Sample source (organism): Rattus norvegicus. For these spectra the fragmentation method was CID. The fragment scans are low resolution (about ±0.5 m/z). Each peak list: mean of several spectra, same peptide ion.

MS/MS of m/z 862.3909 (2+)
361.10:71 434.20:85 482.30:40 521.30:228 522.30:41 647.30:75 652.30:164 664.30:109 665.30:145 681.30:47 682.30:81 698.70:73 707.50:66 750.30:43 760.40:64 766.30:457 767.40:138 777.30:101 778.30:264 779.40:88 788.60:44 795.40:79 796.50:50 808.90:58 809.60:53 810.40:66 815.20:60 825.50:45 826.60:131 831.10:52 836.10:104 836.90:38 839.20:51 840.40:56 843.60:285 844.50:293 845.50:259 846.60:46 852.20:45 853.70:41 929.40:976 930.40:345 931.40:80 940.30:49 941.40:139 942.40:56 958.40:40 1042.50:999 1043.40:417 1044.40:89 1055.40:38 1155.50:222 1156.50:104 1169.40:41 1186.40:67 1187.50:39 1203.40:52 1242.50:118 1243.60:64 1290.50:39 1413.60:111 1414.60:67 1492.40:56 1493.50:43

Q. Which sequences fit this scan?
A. FYGNSIIYNMSSDGR
Confidence: 99%

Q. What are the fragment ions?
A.
y9	1042.50
y8	929.40
y7	766.30
y9+i	1043.40
y8+i	930.40
b7-NH3	778.30
y5	521.30
y10	1155.50
y6	652.30
b6-NH3	665.30
b8-NH3	941.40
y7+i	767.40
y11	1242.50
y13	1413.60
b6-H2O	664.30
y10+i	1156.50
b7-H2O	777.30
b7-NH3+i	779.40
y4	434.20
b6	682.30
b7	795.40
y13+i	1414.60
y13^2	707.50
y11+i	1243.60
b8-NH3+i	942.40
b7+i	796.50
y5+i	522.30
b4	482.30
b8	958.40
b11	1290.50
b9-NH3	1055.40

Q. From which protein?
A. Cytochrome P450 4A2 (Cyp4a2, P20816), residues 230 to 244; number of other genes with the same peptide: 1.

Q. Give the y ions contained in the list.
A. y4, y5, y6, y7, y8, y9, y10, y11 and y13.

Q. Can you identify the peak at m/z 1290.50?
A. Ion b11 is the peak at m/z 1290.50: the first 11 residues (FYGNSIIYNMS), charge 1+.